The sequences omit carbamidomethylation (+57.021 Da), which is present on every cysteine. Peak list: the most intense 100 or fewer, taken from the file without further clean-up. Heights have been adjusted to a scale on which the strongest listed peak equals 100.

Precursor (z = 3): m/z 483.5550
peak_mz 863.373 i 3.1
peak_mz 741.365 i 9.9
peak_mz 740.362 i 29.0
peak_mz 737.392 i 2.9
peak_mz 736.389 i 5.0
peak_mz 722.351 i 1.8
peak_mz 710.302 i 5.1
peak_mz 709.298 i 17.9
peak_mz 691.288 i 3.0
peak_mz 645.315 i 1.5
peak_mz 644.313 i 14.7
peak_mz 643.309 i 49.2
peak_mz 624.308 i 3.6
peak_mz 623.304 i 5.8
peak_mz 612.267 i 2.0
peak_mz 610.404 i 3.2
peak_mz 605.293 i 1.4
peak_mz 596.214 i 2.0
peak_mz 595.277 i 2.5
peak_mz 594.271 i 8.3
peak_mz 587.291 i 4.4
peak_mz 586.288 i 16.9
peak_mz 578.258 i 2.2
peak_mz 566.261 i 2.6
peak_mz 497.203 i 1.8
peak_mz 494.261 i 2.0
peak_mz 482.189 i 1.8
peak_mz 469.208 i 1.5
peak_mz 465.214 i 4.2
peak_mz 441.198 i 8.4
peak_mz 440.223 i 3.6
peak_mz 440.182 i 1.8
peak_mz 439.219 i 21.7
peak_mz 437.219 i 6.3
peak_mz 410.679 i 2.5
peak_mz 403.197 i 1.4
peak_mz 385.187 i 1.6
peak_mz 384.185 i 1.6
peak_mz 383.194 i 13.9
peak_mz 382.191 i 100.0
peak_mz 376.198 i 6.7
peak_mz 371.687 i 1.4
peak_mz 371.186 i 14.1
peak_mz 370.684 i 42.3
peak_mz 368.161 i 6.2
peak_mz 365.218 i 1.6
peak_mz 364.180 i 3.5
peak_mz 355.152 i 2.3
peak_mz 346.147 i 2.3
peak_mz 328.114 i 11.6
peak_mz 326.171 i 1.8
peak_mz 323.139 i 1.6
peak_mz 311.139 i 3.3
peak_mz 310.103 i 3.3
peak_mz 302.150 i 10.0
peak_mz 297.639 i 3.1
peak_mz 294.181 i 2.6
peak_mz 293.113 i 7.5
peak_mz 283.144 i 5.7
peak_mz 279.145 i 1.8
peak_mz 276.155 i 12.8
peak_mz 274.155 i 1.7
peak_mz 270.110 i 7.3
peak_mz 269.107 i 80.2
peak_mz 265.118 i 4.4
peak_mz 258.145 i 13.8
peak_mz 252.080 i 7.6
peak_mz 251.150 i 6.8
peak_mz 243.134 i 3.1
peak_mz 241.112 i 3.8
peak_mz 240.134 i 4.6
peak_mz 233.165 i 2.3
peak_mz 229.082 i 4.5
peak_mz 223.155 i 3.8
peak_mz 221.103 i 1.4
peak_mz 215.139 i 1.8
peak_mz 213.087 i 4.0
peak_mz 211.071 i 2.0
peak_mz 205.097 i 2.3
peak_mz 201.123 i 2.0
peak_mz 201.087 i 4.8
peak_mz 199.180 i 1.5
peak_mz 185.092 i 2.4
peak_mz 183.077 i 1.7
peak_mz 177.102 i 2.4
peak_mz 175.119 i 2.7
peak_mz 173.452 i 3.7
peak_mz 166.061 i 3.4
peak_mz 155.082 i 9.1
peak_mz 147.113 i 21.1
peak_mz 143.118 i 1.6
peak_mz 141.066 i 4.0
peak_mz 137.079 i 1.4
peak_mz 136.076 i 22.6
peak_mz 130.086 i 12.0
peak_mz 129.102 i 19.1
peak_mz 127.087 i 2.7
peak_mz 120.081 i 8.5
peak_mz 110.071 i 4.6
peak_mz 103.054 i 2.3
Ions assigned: 110.07 H immonium; 120.08 F immonium; 127.09 internal PG-28; 129.10 y1-18; 130.09 y1-17; 136.08 Y immonium; 137.08 Y immonium M+1; 147.11 y1; 155.08 internal PG; 177.10 internal GF-28; 185.09 internal PD-28; 205.10 internal GF; 213.09 internal PD; 223.16 internal HI-28; 241.11 a2; 251.15 internal HI; 258.15 y2-18; 265.12 internal YE-28; 269.11 b2; 270.11 internal DPG; 276.16 y2; 283.14 internal FY-28; 293.11 internal YE; 297.64 b5(2+); 302.15 internal PGF; 311.14 internal FY; 326.17 internal IPD; 328.11 internal PDD; 346.15 b6-18(2+); 355.15 b6(2+); 364.18 b3-18; 368.16 internal GFY; 370.68 y6(2+); 371.19 y6(2+) M+1; 371.69 y6(2+) M+2; 382.19 b3; 383.19 b3 M+1; 439.22 y3; 440.18 internal FYE; 440.22 y3 M+1; 441.20 internal IPDD; 465.21 internal PGFY; 482.19 internal PDDPG; 497.20 internal GFYE; 586.29 y4; 587.29 y4 M+1; 594.27 b5; 595.28 b5 M+1; 643.31 y5; 644.31 y5 M+1; 645.32 y5 M+2; 691.29 b6-18; 709.30 b6; 710.30 b6 M+1; 722.35 y6-18; 740.36 y6; 741.37 y6 M+1; 863.37 b8
Peptide candidates: {"MHIPDDPGFYEK": "secure"}
Modified residues: none | Theoretical neutral mass: 1447.6442 Da | Error: -0.7 ppm | Share of listed intensity explained: 85% | Backbone bonds with an ion: 9 of 11 | From protein: N-carbamoylputrescine amidase (SMUL_2220, A0AA86DYP3) | Protein positions: 113-124 | Species: Sulfurospirillum multivorans | Neutral mass: 1447.643 Da

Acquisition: The study covers Sulfurospirillum multivorans and Sulfurospirillum cavolei NBRC 109482. Recorded for this sample: material: cells; extract: crude extract, short SDS gel cleanup. Digestion protease: trypsin. Instrument: Orbitrap Fusion; fragmentation: HCD.